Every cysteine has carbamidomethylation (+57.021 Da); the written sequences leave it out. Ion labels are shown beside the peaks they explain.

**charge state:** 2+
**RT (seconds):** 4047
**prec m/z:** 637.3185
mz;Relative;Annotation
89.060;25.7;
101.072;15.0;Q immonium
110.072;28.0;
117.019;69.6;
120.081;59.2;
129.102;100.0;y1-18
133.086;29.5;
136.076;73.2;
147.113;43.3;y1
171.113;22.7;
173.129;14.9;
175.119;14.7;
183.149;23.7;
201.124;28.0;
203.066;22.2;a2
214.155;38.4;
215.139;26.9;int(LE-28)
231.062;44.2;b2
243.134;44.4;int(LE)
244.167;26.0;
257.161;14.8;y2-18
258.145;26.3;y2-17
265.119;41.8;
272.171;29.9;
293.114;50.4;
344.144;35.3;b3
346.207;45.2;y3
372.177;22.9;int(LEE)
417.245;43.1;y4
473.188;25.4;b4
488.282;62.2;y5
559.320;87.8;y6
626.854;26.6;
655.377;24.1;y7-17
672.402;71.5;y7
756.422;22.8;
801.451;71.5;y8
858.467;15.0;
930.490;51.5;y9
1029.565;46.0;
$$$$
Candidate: DDLEELAAAAQK (99%)
Mods: none; Monoisotopic mass: 1272.6198 Da; Precursor error: +2.1 ppm; Matched intensity: 56%; Backbone bonds with an ion: 9 of 11; Protein match: Pseudouridylate synthase RPUSD2 (RPUSD2, Q8IZ73); Species: Homo sapiens; Neutral mass: 1272.622 Da; Residues the ladder does not order: A10-Q11

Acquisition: Species sampled: Homo sapiens. Cleaved with trypsin. The method of fragmentation was HCD.